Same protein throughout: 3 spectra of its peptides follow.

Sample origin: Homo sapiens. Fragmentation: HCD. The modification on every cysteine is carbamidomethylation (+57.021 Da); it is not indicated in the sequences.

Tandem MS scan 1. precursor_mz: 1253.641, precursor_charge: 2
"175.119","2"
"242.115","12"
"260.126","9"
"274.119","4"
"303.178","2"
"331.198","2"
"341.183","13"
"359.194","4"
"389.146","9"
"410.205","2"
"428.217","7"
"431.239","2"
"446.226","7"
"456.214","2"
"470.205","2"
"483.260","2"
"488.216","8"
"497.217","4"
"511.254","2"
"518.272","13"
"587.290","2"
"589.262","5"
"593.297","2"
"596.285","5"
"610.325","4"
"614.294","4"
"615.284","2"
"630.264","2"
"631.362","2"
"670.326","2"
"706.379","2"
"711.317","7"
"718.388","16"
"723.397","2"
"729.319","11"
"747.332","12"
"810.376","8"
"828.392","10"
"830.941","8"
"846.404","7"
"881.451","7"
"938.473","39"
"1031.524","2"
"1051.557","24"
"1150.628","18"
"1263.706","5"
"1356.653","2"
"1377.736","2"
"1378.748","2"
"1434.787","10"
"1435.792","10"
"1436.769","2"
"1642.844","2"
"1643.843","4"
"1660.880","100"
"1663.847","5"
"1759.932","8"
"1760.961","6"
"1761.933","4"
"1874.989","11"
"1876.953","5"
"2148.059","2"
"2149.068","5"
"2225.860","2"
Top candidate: SATVSWDVPEGNIVIGYSISQQR
Reliability: secure
Fragment assignments: 175.119 = y1 | 242.115 = b3-H2O | 260.126 = b3 | 274.119 = internal-SW | 303.178 = y2 | 331.198 = a4 | 341.183 = b4-H2O | 359.194 = b4 | 389.146 = internal-SWD | 428.217 = b5-H2O | 431.239 = y3 | 446.226 = b5 | 488.216 = internal-VSWD | 511.254 = internal-PEGNI | 518.272 = y4 | 610.325 = internal-PEGNIV | 614.294 = b6-H2O | 631.362 = y5 | 718.388 = y6 | 729.319 = b7-H2O | 747.332 = b7 | 828.392 = b8-H2O | 830.941 = y15++ | 846.404 = b8 | 881.451 = y7 | 938.473 = y8 | 1051.557 = y9 | 1150.628 = y10 | 1263.706 = y11 | 1356.653 = b13 | 1434.787 = y13 | 1435.792 = y13 M+1 | 1642.844 = y15-H2O | 1643.843 = y15-NH3 | 1660.880 = y15 | 1759.932 = y16 | 1874.989 = y17 | 2148.059 = y19 | 2149.068 = y19 M+1

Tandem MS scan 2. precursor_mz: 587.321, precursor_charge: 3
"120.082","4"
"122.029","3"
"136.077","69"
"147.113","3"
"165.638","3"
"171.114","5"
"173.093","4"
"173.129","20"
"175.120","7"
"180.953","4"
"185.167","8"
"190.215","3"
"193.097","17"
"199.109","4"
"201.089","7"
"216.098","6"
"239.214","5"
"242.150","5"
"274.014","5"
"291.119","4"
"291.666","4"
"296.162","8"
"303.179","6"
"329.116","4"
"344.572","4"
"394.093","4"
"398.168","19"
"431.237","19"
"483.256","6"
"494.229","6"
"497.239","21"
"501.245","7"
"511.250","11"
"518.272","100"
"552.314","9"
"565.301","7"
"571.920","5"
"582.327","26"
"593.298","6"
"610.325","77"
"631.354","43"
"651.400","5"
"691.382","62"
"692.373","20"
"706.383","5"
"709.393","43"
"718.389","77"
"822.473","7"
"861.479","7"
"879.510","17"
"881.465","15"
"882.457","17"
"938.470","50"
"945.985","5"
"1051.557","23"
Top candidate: VPEGNIVIGYSISQQR
Reliability: secure
Fragment assignments: 136.077 = Y immonium | 171.114 = internal-IG | 175.120 = y1 | 216.098 = internal-SQ | 303.179 = y2 | 398.168 = internal-PEGN | 431.237 = y3 | 497.239 = b5 | 501.245 = y4-NH3 | 518.272 = y4 | 582.327 = a6 | 593.298 = b6-NH3 | 610.325 = b6 | 631.354 = y5 | 691.382 = b7-H2O | 692.373 = b7-NH3 | 709.393 = b7 | 718.389 = y6 | 822.473 = b8 | 861.479 = b9-H2O | 879.510 = b9 | 881.465 = y7 | 938.470 = y8 | 1051.557 = y9

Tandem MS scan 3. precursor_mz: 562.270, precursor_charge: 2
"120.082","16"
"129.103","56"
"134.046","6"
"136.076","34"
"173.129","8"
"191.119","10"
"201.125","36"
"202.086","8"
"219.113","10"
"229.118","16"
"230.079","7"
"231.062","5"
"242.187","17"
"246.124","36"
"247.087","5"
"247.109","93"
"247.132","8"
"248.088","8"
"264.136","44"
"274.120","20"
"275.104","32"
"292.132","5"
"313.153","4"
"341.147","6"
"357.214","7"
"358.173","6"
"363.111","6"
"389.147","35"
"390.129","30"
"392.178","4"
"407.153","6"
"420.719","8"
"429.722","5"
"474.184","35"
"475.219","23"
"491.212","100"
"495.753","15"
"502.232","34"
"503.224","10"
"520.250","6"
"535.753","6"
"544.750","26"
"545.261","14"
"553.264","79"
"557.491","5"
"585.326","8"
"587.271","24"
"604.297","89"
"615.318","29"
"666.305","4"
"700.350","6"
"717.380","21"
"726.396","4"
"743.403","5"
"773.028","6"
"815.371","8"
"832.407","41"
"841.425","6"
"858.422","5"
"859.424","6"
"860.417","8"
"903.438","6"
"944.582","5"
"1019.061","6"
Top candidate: QYDIIKDND
Reliability: secure
Fragment assignments: 134.046 = y1 | 136.076 = Y immonium | 201.125 = internal-DI-CO | 229.118 = internal-DI | 230.079 = y2-H2O | 231.062 = y2-NH3 | 242.187 = internal-IK | 248.088 = y2 | 264.136 = a2 | 274.120 = b2-H2O | 275.104 = b2-NH3 | 292.132 = b2 | 357.214 = internal-IKD | 358.173 = internal-KDN | 363.111 = y3 | 389.147 = b3-H2O | 390.129 = b3-NH3 | 407.153 = b3 | 429.722 = b7-H2O++ | 474.184 = y4-NH3 | 491.212 = y4 | 495.753 = b8++ | 502.232 = b4-H2O | 503.224 = b4-NH3 | 520.250 = b4 | 553.264 = precursor-H2O++ | 587.271 = y5-NH3 | 604.297 = y5 | 615.318 = b5-H2O | 700.350 = y6-NH3 | 717.380 = y6 | 743.403 = b6-H2O | 815.371 = y7-NH3 | 832.407 = y7 | 859.424 = b7-NH3

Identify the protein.
Fibronectin type III domain-containing protein 4 (FNDC4, Q9H6D8).

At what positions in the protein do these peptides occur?
SATVSWDVPEGNIVIGYSISQQR (62-84), VPEGNIVIGYSISQQR (69-84), QYDIIKDND (190-198).

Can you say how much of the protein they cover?
The peptides include 32 of the 234 residues of the protein (14%).